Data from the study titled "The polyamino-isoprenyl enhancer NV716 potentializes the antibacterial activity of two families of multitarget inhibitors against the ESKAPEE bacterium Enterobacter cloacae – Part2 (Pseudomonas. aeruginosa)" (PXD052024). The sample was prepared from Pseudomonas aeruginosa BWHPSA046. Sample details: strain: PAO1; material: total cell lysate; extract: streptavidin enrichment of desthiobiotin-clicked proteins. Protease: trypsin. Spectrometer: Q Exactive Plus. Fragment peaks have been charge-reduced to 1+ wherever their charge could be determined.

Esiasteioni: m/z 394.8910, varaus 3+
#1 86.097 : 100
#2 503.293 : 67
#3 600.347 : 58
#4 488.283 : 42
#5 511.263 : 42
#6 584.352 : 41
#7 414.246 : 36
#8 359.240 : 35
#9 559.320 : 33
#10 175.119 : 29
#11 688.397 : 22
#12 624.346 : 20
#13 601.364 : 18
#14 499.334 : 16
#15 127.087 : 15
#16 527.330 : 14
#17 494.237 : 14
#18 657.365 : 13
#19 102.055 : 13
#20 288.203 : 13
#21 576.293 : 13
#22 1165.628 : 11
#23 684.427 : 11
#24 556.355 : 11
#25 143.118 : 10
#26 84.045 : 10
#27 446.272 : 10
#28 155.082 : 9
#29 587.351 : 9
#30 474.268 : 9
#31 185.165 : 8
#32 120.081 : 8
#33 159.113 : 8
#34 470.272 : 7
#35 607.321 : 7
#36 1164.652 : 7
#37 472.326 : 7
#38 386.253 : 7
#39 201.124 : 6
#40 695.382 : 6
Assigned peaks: {"y(1) +R": 175.119, "y(2) +I": 288.203, "y(3) +A": 359.240, "y(4) +E": 488.283, "y(5) +A": 559.320, "b(4)": 511.263, "b(5) +L": 624.346, "b(6) +A": 695.382, "y(4)-18": 470.272, "b(4)-17": 494.237, "b(5)-17": 607.321, "imm E-18": 84.045, "imm L/I": 86.097, "imm E": 102.055}
Best match: QRPELAEAIR
ID confidence: 99%
Modifications: none; Matched intensity: 45%; Bonds covered: 6 of 9; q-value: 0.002; Stretches of unproven order: Q1-E4